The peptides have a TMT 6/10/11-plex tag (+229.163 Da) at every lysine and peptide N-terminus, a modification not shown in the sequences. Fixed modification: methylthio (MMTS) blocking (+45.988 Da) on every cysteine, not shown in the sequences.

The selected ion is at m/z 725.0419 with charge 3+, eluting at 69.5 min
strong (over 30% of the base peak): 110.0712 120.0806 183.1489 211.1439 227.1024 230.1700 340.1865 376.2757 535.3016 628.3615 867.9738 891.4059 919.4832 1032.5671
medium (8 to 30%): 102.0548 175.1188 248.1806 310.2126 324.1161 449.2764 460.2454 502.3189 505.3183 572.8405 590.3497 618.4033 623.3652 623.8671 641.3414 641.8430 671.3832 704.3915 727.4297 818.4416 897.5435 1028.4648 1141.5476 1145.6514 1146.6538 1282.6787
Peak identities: 102.0548 is imm. E | 110.0712 is imm. H | 120.0806 is imm. F | 175.1188 is y1 | 230.1700 is cleaved tag | 324.1161 is y2 | 340.1865 is PEI internal | 590.3497 is b3 | 704.3915 is b4 | 818.4416 is b5 | 891.4059 is y7 | 919.4832 is b6 | 1028.4648 is y8 | 1032.5671 is b7 | 1141.5476 is y9 | 1145.6514 is b8 | 1146.6538 is b8 isotope
Ranking:
* FNVNNTILHPEIVECR [99%]
Monoisotopic mass: 2172.1023 Da
Precursor mass error: +0.7 ppm
Protein match: Xaa-Pro dipeptidase (Pepd, Q11136)
Protein positions: 169-184
Taxon: Mus musculus
Precursor neutral mass: 2172.104 Da

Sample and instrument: The sample is from Mus musculus. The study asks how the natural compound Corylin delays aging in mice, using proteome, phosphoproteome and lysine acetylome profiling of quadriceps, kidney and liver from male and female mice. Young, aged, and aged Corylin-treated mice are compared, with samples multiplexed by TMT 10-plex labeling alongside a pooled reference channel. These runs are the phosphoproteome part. The protease here was trypsin. Analysis was carried out on Orbitrap Fusion Lumos.